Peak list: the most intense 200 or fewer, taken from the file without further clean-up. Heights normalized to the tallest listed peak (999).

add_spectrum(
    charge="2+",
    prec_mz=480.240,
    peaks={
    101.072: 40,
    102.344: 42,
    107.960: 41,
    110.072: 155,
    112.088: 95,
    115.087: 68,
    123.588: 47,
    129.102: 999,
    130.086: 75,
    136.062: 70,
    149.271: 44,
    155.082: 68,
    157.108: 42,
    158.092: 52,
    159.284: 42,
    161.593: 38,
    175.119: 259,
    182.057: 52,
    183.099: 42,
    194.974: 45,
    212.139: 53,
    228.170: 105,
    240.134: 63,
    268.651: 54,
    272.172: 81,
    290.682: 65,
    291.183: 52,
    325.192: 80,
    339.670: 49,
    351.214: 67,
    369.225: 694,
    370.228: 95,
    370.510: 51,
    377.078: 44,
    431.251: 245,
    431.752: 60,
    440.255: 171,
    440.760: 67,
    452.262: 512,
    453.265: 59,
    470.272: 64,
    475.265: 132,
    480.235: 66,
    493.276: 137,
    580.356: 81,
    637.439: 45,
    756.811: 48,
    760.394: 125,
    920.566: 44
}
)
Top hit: no confident match
Precursor neutral mass: 958.465 Da

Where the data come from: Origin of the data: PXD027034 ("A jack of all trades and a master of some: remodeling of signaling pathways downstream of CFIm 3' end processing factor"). Material from Homo sapiens was analysed. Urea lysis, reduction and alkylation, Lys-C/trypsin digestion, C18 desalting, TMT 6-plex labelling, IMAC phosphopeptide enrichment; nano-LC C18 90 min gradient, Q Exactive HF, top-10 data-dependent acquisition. Sample conditions: material: cultured cells (cell line). Instrument | Q Exactive HF.